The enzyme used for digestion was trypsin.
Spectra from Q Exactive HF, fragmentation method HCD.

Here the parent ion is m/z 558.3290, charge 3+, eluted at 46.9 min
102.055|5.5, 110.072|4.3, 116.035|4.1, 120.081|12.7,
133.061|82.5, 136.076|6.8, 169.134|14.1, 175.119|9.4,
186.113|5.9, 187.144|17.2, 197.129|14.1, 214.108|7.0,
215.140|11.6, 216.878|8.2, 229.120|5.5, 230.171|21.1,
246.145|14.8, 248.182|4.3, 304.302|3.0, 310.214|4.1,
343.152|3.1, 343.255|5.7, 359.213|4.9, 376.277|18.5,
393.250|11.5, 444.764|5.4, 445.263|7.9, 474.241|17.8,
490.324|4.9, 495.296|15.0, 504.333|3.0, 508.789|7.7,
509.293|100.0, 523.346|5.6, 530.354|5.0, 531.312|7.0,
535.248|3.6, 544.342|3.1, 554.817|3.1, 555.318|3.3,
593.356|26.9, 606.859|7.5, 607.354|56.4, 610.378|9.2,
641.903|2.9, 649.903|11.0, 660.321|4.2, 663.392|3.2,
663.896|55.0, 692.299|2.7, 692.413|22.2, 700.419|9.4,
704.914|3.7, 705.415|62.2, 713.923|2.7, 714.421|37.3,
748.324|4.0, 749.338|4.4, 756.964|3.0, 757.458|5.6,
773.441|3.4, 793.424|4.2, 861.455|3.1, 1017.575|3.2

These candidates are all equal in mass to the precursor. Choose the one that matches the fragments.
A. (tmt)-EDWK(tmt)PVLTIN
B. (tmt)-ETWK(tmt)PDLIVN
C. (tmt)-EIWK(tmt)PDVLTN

A = (tmt)-EDWK(tmt)PVLTIN.

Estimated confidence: very strong, 99%
Peak labels: Imm-E at 102.055; y1-NH3 at 116.035; y1 at 133.061; internal PV-CO at 169.134; internal LT-CO at 187.144; internal PV at 197.129; internal LT at 215.140; y2-NH3 at 229.120; cleaved tag at 230.171; y2 at 246.145; internal PVL at 310.214; b1 at 359.213; b2 at 474.241; b4^2 at 509.293; internal WK(tmt) at 544.342; b6^2 at 607.354; b3 at 660.321; b7^2 at 663.896; b8-H2O^2 at 705.415; b8^2 at 714.421; b4 at 1017.575